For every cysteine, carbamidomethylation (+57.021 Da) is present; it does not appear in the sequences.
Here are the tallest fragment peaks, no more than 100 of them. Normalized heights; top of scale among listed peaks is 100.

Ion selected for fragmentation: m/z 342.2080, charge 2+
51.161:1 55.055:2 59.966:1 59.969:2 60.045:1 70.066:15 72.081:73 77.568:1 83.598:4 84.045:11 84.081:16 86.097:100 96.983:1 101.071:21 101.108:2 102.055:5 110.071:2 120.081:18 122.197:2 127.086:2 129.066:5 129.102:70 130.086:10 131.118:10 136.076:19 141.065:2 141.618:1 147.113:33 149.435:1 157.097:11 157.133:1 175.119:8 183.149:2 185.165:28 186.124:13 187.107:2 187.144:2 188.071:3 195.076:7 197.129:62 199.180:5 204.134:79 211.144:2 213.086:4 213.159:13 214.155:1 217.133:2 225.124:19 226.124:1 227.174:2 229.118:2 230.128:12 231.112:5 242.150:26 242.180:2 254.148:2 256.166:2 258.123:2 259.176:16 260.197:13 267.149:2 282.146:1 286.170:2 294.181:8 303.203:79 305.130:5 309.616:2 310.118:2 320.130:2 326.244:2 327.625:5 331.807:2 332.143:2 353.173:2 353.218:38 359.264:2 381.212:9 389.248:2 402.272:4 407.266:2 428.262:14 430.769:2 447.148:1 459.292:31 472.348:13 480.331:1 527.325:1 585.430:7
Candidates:
  [-17.0265]-QLGVVGK: 99%
Chemical formula: C31H54N8O9 | Intensity explained: 67% | Backbone bonds with an ion: 5 of 6 | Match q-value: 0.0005 | Source protein: Cytoplasmic aconitate hydratase (PSYICH_LOCUS13773, A0A9P0DBD9) | Residues: 275-281 | Taxon: Psylliodes chrysocephalus | Measured neutral mass: 682.401 Da
Annotated peaks:
147.113  y1
204.134  y2
303.203  y3
402.272  y4
459.292  y5
225.124  b2
282.146  b3
381.212  b4
129.102  y1-H2O
130.086  y1-NH3
186.124  y2-H2O
187.107  y2-NH3
84.045  a1
197.129  a2
254.148  a3
353.218  a4
157.097  GV internal
256.166  GVV internal
72.081  V immonium
84.081  K-NH3 immonium
86.097  L/I immonium
101.071  Q immonium
101.108  K immonium

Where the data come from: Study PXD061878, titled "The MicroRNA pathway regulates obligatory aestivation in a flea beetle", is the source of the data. The origin of the sample is Psylliodes chrysocephalus. Conditions of this sample: material: whole body, adult females (pool of 4). Proteolytic enzyme: trypsin. The instrument in this experiment was Q Exactive; ions were fragmented by HCD.